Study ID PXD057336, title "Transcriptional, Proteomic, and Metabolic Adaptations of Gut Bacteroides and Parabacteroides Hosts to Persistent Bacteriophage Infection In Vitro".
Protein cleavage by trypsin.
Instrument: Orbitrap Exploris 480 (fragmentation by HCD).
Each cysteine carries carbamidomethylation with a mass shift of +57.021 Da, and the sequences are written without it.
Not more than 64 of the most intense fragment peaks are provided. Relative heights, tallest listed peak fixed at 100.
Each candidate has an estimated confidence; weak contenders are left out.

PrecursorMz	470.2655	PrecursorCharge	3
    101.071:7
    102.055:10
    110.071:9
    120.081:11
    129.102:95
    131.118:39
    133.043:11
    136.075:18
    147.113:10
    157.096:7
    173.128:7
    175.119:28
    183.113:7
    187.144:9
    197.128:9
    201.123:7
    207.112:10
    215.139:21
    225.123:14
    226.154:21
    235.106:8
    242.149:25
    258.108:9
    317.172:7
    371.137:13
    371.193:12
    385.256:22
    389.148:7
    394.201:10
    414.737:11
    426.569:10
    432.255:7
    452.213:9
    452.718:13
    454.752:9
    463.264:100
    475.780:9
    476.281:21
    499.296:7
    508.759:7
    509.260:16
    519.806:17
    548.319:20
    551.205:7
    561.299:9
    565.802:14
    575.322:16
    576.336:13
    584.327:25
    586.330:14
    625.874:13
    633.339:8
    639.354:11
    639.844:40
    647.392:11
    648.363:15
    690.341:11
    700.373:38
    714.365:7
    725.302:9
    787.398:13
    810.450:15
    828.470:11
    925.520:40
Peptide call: LQELPKNSNPIR (very strong, 99%)
PTMs: none | Elemental formula: C61H105N19O19 | Theoretical neutral mass: 1407.7834 Da | Precursor error: -6.2 ppm | Explained intensity: 50% | Bond coverage: 11 of 11 | Neutral mass: 1407.775 Da | Order not fixed by the main ion series: none
Ion assignments: 101.07 Q immonium, 102.06 E immonium, 175.12 y1+, 225.12 b2-NH3+, 226.15 internal PK, 242.15 b2+, 258.11 internal QE, 371.19 b3+, 385.26 y3+, 414.74 y7++, 454.75 y8-NH3++, 463.26 y8++, 499.30 y4+, 519.81 y9++, 561.30 b10++, 575.32 y10-H2O++, 584.33 y10++, 586.33 y5+, 639.35 y11-H2O++, 639.84 y11-NH3++, 648.36 y11++, 700.37 y6+, 810.45 y7-H2O+, 828.47 y7+, 925.52 y8+